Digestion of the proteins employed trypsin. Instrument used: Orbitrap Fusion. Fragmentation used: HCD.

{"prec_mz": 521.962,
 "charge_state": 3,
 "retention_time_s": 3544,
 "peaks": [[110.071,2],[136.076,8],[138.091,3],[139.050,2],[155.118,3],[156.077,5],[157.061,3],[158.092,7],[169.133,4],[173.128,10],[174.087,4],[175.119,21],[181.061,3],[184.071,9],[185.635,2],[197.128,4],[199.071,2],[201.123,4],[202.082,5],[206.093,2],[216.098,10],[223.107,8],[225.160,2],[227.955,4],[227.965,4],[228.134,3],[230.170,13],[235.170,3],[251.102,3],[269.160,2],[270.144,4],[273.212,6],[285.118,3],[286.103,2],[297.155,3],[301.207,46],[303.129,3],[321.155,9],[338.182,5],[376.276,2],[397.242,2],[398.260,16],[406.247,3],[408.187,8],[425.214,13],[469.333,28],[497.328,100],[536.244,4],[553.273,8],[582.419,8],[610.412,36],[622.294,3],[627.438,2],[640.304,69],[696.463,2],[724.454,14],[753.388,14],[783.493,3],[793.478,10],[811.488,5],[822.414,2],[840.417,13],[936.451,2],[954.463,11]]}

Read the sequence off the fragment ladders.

Precursor (3+) at m/z 521.962: neutral mass 1562.864 Da.

y series, C-terminal end first, starting from the mass of water plus a proton (19.018):
y1 175.119: +156.101 = R
y2 338.182: +163.063 = Y
y3 425.214: +87.032 = S
y4 553.273: +128.059 = Q
y5 640.304: +87.031 = S
y6 753.388: +113.084 = L/I
y7 840.417: +87.029 = S
y8 954.463: +114.046 = N
What remains between the final y ion and the whole peptide (MH+)? 609.41 = a stretch of undetermined residues

For the b series, read from the N-terminus and start from a proton (1.007):
b1 301.207: +300.200 = A with the terminal +229.16
b2 398.260: +97.053 = P
b3 497.328: +99.068 = V
b4 610.412: +113.084 = L/I
b5 724.454: +114.042 = N
b6 811.488: +87.034 = S

Calculated mass 1562.862 Da; matched peptide (tmt)-APVINSISQSYR. The ladders do not distinguish L from I.

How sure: 0.99
Fragment assignments:
immonium Y: 136.076
y1-NH3+: 158.092
int. PV-CO: 169.133
int. SI-CO: 173.128
int. NS-CO: 174.087
y1+: 175.119
int. NS-H2O: 184.071
int. PV: 197.128
int. SI: 201.123
int. NS: 202.082
int. SQ: 216.098
int. SY-CO: 223.107
int. IN: 228.134
tag ion: 230.170
int. SY: 251.102
a1+: 273.212
int. SQS-H2O: 285.118
b1+: 301.207
int. SQS: 303.129
y2-NH3+: 321.155
y2+: 338.182
b2+: 398.260
y3-NH3+: 408.187
y3+: 425.214
a3+: 469.333
b3+: 497.328
y4-NH3+: 536.244
y4+: 553.273
a4+: 582.419
b4+: 610.412
y5-H2O+: 622.294
y5+: 640.304
a5+: 696.463
b5+: 724.454
y6+: 753.388
a6+: 783.493
b6-H2O+: 793.478
b6+: 811.488
y7-H2O+: 822.414
y7+: 840.417
y8-H2O+: 936.451
y8+: 954.463